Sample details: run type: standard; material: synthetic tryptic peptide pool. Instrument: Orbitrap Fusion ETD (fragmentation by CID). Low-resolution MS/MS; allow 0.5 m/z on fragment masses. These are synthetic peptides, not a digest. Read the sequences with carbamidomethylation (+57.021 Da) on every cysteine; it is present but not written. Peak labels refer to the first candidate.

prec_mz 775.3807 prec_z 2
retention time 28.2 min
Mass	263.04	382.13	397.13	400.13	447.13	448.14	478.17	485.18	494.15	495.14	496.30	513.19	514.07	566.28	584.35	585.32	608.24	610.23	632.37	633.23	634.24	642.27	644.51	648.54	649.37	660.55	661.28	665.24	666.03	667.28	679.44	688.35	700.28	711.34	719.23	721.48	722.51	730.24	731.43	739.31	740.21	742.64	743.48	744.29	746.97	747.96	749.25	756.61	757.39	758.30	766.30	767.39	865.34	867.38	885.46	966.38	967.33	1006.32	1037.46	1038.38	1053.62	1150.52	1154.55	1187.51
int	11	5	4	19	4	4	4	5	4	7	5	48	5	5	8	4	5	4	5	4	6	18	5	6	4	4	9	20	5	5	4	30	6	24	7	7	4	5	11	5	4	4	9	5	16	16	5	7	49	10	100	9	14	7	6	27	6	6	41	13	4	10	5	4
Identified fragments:
b5	513.19
y10	1037.46
y9	966.38
y6	665.24
b4	400.13
y8	865.34
y10 isotope	1038.38
y11	1150.52
b6	584.35
b5-H2O	495.14
b9-H2O	867.38
b9	885.46
y9 isotope	967.33
a5	485.18
y5	608.24
b7-H2O	667.28
y7-NH3	749.25
b6-H2O	566.28
b4-H2O	382.13
b5 isotope	514.07
b12	1187.51
b6 isotope	585.32
y4	494.15
Interpretation: SPSQIATVTGNMESK - high
Modified residues: none; Molecular formula: C63H108N18O25S; Theoretical neutral mass: 1548.7454 Da; Precursor error: +1.0 ppm; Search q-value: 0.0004; Peptide ends: one end was not made by the enzyme; Stretches of unproven order: S1-Q4, V8-T9, E13-K15